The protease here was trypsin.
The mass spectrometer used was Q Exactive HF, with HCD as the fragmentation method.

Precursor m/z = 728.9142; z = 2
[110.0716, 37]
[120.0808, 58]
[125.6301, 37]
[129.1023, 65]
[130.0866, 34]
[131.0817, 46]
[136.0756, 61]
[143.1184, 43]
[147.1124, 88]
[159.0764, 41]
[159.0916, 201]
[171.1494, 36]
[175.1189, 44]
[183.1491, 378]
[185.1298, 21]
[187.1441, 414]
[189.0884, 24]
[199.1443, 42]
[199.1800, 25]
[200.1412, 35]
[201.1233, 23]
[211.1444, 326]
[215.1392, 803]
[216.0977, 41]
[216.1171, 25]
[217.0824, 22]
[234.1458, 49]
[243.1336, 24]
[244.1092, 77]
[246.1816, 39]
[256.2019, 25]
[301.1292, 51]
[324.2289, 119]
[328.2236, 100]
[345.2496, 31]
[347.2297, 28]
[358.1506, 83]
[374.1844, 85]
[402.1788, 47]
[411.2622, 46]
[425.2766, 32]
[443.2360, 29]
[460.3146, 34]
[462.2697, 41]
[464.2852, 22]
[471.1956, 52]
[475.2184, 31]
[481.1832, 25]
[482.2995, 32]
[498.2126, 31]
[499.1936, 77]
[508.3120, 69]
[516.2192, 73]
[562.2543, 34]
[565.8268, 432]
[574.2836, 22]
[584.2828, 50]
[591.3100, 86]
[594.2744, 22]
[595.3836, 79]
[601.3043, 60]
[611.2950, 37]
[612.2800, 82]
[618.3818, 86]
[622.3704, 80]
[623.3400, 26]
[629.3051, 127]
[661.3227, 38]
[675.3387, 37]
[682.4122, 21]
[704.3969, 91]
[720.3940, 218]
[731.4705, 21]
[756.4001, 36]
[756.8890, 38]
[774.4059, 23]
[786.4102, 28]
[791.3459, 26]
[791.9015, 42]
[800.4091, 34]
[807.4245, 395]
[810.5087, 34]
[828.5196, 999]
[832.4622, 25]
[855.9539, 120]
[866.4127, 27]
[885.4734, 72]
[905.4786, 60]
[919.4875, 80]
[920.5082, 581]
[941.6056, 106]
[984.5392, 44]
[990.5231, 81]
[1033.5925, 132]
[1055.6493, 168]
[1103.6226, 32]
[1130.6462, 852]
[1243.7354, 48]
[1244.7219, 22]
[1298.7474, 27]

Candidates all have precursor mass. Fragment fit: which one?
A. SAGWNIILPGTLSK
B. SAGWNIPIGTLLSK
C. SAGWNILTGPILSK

Answer: B
b and y ions that find a matching peak: 12 for A, 15 for B and 13 for C.

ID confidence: 0.99
What each peak is:
147.1124,y(1)+
234.1458,y(2)+
347.2297,y(3)+
460.3146,y(4)+
618.3818,y(6)+
731.4705,y(7)+
828.5196,y(8)+
941.6056,y(9)+
1055.6493,y(10)+
1298.7474,y(12)+
159.0764,b(2)+
216.0977,b(3)+
402.1788,b(4)+
516.2192,b(5)+
629.3051,b(6)+
129.1023,y(1)-H2O+
130.0866,y(1)-NH3+
810.5087,y(8)-H2O+
498.2126,b(5)-H2O+
499.1936,b(5)-NH3+
611.2950,b(6)-H2O+
612.2800,b(6)-NH3+
131.0817,a(2)+
374.1844,a(4)+
720.3940,p-NH3++
324.2289,internal IPI
328.2236,internal TLL
358.1506,internal GWN
482.2995,internal PIGTL
595.3836,internal PIGTLL
159.0916,Imm-W